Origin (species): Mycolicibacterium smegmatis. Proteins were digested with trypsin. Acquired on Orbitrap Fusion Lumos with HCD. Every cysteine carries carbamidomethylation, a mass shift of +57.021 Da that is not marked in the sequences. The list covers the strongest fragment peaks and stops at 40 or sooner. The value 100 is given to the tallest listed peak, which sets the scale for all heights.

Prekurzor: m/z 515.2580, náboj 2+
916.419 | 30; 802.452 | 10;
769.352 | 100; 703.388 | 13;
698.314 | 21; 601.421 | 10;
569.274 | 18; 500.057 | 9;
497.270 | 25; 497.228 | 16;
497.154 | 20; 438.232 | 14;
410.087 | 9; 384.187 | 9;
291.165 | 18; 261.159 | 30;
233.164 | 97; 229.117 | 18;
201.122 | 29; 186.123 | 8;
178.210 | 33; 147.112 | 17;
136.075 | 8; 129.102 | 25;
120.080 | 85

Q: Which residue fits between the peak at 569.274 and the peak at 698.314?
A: Peak-to-peak difference 129.040; matches glutamate (E), residue mass 129.043.

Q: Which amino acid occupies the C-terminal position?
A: K, lysine.

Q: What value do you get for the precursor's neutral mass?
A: 1028.501 Da, obtained as 2 × (m/z − 1.00728).

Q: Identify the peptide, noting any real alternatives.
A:
1. LFAEMFGSK - 99%

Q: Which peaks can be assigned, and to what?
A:
120.080,F immonium
129.102,y1-H2O
147.112,y1
233.164,a2
261.159,b2
291.165,y3
438.232,y4
569.274,y5
698.314,y6
769.352,y7
916.419,y8

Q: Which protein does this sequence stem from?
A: Zn-dependent hydrolase of the beta-lactamase fold-like protein (MSMEI_5488, I7FSV3), residues 74 to 82.

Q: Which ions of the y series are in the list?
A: y1, y3, y4, y5, y6, y7 and y8.

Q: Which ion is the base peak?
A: m/z 769.352, ion y7, the last 7 residues (AEMFGSK), charge 1+.

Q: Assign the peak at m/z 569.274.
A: mz=569.274; ion=y5; description=the last 5 residues (MFGSK), charge 1+